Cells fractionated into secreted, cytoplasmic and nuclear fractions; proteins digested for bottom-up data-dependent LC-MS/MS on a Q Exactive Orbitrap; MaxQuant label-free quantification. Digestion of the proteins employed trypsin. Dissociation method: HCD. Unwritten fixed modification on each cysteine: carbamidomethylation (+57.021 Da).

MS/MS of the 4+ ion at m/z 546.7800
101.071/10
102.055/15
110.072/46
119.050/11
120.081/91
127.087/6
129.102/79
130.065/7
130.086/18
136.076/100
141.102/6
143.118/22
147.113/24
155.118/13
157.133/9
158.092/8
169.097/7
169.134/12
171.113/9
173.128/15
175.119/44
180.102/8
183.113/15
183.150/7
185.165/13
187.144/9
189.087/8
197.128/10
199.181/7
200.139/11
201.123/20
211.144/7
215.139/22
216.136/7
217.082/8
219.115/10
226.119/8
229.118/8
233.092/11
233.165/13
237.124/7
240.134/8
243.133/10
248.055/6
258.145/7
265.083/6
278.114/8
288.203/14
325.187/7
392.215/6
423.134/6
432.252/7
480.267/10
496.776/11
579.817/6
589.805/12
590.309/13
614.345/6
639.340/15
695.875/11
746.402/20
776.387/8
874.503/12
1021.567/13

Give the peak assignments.
175.119: y1 +R
288.203: y2 +L
746.402: y6
874.503: y7 +K
1021.567: y8 +F
579.817: y9^2 +H
776.387: y12^2 +TYE
278.114: b2 +YN
158.092: y1-NH3
102.055: immonium E
110.072: immonium H
120.081: immonium F
136.076: immonium Y

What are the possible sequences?
YNLELTYEHFKSEEILR (99%)

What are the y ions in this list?
y1, y2, y6, y7, y8, y9 and y12.